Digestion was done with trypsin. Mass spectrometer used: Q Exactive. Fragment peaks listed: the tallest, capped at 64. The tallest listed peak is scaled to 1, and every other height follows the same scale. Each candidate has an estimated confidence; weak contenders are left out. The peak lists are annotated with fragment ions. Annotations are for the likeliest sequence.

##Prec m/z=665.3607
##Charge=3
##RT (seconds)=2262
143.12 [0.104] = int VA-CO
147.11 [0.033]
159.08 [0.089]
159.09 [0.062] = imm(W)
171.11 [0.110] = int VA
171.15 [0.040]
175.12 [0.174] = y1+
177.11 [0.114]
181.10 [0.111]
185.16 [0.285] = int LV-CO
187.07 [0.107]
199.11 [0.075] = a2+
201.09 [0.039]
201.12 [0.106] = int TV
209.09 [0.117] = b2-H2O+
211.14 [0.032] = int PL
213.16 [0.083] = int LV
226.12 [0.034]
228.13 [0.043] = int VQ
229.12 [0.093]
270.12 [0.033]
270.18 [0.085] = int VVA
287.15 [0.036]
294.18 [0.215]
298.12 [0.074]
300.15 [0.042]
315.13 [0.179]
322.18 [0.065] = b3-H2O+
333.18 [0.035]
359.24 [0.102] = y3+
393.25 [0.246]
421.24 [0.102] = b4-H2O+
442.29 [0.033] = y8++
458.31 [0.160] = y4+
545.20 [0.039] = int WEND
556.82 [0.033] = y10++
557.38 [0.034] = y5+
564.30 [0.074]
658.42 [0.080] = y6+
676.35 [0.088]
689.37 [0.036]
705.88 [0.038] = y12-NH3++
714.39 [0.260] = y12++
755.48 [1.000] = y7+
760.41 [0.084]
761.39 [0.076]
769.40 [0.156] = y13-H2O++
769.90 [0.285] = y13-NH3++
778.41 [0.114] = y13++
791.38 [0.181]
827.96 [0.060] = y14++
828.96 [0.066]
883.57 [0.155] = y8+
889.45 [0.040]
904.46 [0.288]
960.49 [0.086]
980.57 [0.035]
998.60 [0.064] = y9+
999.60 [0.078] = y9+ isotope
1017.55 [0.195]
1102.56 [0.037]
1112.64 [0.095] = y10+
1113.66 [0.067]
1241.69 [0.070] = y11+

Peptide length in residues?
Residue count: 17.

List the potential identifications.
EPLVQWENDKPTVVALR (prob. 99%)